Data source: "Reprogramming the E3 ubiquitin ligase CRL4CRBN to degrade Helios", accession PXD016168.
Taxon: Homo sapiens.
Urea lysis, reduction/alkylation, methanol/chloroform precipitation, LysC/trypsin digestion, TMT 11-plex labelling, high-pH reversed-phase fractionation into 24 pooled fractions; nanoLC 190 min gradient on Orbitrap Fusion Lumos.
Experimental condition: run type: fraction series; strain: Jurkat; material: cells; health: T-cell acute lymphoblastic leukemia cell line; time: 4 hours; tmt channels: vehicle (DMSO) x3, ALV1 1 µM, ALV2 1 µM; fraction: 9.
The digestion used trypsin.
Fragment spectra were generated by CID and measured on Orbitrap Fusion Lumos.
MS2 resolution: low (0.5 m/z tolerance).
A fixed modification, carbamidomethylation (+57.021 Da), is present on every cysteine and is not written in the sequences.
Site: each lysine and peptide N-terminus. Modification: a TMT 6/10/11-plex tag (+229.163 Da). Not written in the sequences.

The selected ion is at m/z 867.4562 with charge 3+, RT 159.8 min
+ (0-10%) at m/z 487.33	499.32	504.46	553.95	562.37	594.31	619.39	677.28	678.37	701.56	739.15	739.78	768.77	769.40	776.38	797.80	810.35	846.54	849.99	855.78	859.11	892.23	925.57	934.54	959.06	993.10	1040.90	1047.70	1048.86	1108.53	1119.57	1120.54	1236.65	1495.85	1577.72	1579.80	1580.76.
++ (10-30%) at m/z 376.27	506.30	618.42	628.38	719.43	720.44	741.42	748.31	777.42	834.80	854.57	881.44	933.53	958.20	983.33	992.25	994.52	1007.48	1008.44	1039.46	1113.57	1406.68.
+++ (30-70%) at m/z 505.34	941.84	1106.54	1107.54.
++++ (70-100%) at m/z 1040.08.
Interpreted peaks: y1 376.27 | y2-H2O 487.33 | y2 505.34 | y2 isotope 506.30 | y3 618.42 | y3 isotope 619.39 | y4 719.43 | y4 isotope 720.44 | y11 2+ 748.31 | b13 2+ 834.80 | b14 2+ 892.23 | y6 933.53 | y6 isotope 934.54 | b15 2+ 941.84 | b16 2+ 992.25 | b7 1007.48 | b7 isotope 1008.44 | b17-H2O 2+ 1039.46 | b8 1106.54
Potential peptides:
- QNGEEGYVPTSYIDVTLEK (fairly confident, 90%)
Molecular formula: C110[13C]8H184N24[15N]2O39 | Calculated monoisotopic mass: 2599.3423 Da | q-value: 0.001 | Protein match: Formin-binding protein 1-like (FNBP1L, Q5T0N5) | Residues: 582-600 | Taxon: Homo sapiens | Measured neutral mass: 2599.347 Da | Order taken from the database: Q1-Y7, P9-I13